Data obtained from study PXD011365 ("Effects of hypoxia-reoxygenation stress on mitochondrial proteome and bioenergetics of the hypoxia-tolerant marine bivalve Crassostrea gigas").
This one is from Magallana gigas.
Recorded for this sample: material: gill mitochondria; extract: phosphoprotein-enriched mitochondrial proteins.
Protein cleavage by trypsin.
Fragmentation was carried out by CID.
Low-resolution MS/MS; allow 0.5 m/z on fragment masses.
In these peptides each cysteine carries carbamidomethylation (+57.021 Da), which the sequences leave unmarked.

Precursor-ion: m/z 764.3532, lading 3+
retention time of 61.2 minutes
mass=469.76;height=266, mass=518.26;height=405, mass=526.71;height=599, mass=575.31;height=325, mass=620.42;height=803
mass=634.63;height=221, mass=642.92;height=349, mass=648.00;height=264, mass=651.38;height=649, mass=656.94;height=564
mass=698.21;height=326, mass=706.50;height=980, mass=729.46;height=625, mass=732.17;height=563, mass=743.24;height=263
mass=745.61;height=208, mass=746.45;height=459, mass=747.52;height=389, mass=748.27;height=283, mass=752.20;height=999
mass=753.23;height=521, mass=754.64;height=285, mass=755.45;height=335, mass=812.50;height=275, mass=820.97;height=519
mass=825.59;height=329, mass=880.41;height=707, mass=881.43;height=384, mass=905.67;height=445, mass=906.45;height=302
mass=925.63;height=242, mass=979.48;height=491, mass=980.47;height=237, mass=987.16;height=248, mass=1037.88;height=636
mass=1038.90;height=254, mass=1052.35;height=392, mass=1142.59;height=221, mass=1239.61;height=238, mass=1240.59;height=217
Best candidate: RN(deam)GHNENDNPYVTQPIMYK
Probability correct: 0.60
Other candidates: RNGHN(deam)ENDNPYVTQPIMYK [0.10]; RNGHNEN(deam)DNPYVTQPIMYK [0.10]
Localization is not certain.
Measured neutral mass: 2290.038 Da
Fragment annotation for the first candidate: y5 (651.38), y7 (880.41), y8 (979.48), y9 (1142.59), y10 (1239.61), y10++ (620.42), b8++ (469.76), b9 (1052.35), b9++ (526.71), b10++ (575.31), b11++ (656.94), b12++ (706.50), b14++ (820.97), b11-H2O++ (648.00), b13-NH3++ or b13-H2O++ (748.27), y7 13C (881.43), y8 13C (980.47), y10 13C (1240.59)